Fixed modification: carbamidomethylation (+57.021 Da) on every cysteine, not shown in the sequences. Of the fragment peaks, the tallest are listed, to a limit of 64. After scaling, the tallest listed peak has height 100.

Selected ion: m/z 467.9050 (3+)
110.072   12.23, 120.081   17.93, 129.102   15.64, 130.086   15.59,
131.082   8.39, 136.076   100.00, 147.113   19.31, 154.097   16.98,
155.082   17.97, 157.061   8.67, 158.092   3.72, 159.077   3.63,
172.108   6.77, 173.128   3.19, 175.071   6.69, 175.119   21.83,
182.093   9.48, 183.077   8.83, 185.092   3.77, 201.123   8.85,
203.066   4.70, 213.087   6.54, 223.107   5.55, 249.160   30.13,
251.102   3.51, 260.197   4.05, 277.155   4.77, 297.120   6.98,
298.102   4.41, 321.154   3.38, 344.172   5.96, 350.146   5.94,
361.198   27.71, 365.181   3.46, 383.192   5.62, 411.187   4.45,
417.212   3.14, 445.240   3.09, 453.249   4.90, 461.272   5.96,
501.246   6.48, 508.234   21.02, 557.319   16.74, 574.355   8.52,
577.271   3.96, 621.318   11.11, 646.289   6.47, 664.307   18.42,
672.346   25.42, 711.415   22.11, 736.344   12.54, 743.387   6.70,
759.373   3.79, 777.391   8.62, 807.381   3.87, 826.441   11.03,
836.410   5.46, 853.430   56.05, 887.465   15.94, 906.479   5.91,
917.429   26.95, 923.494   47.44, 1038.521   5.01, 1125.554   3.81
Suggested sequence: LYSDPDHINSLK (possible); LYSDPDHLNSLK (possible)
I/L variants: identical fragment masses.
Precursor neutral mass: 1400.693 Da
Peak annotations, assuming the first:
mz,ion
110.07,imm. H
129.10,y1-H2O
130.09,y1-NH3
136.08,imm. Y
147.11,y1
249.16,a2
260.20,y2
277.16,b2
350.15,int PDH
453.25,y8-H2O++
461.27,y4
574.36,y5
577.27,int PDHIN
664.31,int PDHINS
711.42,y6
826.44,y7
923.49,y8
1038.52,y9
1125.55,y10

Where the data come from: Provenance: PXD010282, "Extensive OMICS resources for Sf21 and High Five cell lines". Species listed for the study: Spodoptera frugiperda and Trichoplusia ni. Experimental condition: strain: Sf21; material: cells; extract: tryptic peptides, high pH reversed-phase prefractionated; method: MaxQuant Andromeda peak list, HCD FTMS. Proteolysis was carried out with trypsin. Fragment peaks have been charge-reduced to 1+ wherever their charge could be determined.